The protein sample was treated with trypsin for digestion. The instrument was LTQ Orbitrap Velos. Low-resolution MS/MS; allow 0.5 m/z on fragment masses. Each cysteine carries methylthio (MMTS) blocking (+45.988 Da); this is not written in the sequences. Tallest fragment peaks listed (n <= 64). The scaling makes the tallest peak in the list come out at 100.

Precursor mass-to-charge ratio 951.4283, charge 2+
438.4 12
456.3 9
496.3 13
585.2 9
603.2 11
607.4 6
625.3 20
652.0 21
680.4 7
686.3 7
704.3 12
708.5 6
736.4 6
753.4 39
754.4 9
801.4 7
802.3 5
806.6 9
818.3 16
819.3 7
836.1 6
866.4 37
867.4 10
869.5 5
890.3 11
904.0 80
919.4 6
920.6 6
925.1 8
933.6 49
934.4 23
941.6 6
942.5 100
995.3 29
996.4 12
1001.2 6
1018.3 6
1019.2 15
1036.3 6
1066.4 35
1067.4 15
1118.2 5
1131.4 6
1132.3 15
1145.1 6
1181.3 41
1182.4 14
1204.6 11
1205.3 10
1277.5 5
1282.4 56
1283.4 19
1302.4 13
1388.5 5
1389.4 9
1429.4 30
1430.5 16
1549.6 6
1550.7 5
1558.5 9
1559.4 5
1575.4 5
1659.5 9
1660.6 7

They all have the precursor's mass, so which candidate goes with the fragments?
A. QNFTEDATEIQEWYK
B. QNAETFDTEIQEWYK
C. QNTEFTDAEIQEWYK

C, sequence QNTEFTDAEIQEWYK.

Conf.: 0.99
Fragment assignments:
496.3  y3
603.2  b5-NH3
625.3  y4
704.3  b6-NH3
736.4  y5-NH3
753.4  y5
754.4  y5 isotope
818.3  b7-H2O
836.1  b7
866.4  y6
867.4  y6 isotope
890.3  b8-NH3
942.5  precursor-H2O++
995.3  y7
996.4  y7 isotope
1018.3  b9-H2O
1019.2  b9-NH3
1036.3  b9
1066.4  y8
1067.4  y8 isotope
1131.4  b10-H2O
1132.3  b10-NH3
1181.3  y9
1182.4  y9 isotope
1277.5  b11
1282.4  y10
1283.4  y10 isotope
1388.5  b12-H2O
1389.4  b12-NH3
1429.4  y11
1430.5  y11 isotope
1558.5  y12
1559.4  y12 isotope
1575.4  b13-NH3
1659.5  y13
1660.6  y13 isotope